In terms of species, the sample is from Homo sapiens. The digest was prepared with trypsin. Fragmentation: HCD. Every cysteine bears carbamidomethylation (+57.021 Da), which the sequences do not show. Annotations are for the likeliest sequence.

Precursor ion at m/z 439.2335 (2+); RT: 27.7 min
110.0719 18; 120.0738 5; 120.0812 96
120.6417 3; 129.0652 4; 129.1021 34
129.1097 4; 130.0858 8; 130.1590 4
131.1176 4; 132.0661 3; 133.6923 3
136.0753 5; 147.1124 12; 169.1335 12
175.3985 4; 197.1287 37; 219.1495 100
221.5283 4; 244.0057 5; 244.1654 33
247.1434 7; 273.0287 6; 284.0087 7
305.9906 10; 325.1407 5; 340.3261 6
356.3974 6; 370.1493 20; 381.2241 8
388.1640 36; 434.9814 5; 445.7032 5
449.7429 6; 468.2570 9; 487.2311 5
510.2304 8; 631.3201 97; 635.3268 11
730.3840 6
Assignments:
ion	m/z
immonium H	110.0719
immonium F	120.0812
y1-H2O	129.1021
y1-NH3	130.0858
immonium Y	136.0753
y1	147.1124
a2	219.1495
y2	244.1654
b2	247.1434
YSH-H2O internal	370.1493
y3	381.2241
YSH internal	388.1640
y4	468.2570
VYSH internal	487.2311
y5	631.3201
y6	730.3840
Hits: {"FVYSHPK": "secure"}
Modified residues: none; Formula: C43H60N10O10; Theoretical neutral mass: 876.4494 Da; Precursor error: +3.5 ppm; Bond coverage: 6 of 6; Taxon: Homo sapiens; Residues whose order the peaks leave open: none